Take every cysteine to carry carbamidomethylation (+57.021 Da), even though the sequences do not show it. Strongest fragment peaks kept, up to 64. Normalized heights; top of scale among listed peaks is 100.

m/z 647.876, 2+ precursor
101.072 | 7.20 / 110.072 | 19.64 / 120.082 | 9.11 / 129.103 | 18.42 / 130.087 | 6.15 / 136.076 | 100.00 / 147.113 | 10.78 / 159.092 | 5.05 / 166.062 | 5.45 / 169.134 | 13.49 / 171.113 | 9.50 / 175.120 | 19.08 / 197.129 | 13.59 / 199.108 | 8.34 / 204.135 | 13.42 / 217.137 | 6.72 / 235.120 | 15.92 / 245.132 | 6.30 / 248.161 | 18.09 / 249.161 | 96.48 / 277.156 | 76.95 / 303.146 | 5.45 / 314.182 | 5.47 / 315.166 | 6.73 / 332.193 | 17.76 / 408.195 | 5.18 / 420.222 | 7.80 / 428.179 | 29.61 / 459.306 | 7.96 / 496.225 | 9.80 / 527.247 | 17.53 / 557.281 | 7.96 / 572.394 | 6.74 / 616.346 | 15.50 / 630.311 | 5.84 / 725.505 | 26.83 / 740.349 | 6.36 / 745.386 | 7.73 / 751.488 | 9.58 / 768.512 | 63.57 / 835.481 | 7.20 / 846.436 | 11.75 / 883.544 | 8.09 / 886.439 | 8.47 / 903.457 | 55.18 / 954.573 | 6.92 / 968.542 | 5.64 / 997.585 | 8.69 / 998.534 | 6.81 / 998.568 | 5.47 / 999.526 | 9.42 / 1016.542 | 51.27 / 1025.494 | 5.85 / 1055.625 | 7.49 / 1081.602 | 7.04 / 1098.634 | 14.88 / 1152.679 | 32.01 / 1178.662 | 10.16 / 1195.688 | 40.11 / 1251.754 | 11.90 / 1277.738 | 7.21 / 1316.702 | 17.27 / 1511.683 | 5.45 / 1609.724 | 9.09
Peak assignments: 175.120 -> y1 +R | 459.306 -> y3 +LK(carb) | 572.394 -> y4 +I | 768.512 -> y6 +PV | 883.544 -> y7 +D | 997.585 -> y8 +N | 1098.634 -> y9 +T | 1195.688 -> y10 +P | 197.129 -> b2 +VP | 527.247 -> b5 +TND | 751.488 -> y6-NH3 | 1081.602 -> y9-NH3 | 1178.662 -> y10-NH3 | 169.134 -> a2 | 428.179 -> PTND internal
Rank 1: VPTNDPVILK(carb)R (90%)
Mods: carbamylation on K10
Molecular formula: C57H99N17O17
Intensity explained: 25%
Bond coverage: 8 of 10
Protein: 5-keto-4-deoxy-D-glucarate aldolase (garL, A0A7H8UCS1)
Location: 76-86
Order not shown by the fragments: P6-V7, L9-K10

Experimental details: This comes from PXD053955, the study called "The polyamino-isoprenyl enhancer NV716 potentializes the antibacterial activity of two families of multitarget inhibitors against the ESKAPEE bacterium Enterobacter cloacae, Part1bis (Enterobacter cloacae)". organism=Enterobacter cloacae. Sample details: strain: ATCC 23355; material: cell lysate; extract: streptavidin enrichment of click-labelled proteins. Enzyme used for proteolysis: trypsin. Run on Q Exactive Plus. Multiply charged fragments may be listed at their singly charged m/z, since the data were charge-deconvoluted.